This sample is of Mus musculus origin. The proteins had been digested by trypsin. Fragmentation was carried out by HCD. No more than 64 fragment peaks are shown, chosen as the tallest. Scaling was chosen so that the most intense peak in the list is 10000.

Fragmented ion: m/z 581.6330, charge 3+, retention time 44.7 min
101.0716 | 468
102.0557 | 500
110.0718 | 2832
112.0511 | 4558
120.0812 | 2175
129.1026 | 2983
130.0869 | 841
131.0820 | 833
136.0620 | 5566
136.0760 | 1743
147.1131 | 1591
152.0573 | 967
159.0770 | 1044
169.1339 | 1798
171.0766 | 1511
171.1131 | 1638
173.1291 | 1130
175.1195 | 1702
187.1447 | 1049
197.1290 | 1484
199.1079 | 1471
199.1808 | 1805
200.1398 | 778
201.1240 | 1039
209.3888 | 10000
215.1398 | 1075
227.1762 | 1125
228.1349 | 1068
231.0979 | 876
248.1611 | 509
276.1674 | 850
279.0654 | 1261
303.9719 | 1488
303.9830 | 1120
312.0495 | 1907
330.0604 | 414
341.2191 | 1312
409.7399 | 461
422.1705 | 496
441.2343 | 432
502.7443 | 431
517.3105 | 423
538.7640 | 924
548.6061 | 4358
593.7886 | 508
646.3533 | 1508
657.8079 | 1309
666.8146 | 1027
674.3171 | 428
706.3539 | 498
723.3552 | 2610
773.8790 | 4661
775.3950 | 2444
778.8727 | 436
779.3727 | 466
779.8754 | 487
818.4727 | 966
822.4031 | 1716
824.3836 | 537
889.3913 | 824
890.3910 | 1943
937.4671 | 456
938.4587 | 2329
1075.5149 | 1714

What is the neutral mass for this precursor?
1741.877 Da, found by subtracting 1.00728 from the m/z and multiplying the difference by 3.

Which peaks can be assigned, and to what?
| m/z | ion |
|---|---|
| 101.0716 | Imm-Q |
| 102.0557 | Imm-E |
| 110.0718 | Imm-H |
| 136.0760 | Imm-Y |
| 169.1339 | a2 |
| 175.1195 | y1 |
| 197.1290 | b2 |
| 276.1674 | y2 |
| 441.2343 | int PTLE |
| 517.3105 | y4 |
| 548.6061 | y13^3 |
| 646.3533 | y5 |
| 657.8079 | y10-H2O^2 |
| 666.8146 | y10^2 |
| 706.3539 | int PTLEQH |
| 723.3552 | y11^2 |
| 773.8790 | y12^2 |
| 775.3950 | y6 |
| 822.4031 | y13^2 |
| 938.4587 | y7 |
| 1075.5149 | y8 |

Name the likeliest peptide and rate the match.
{"VPTLEQHYEELQTR": 0.99}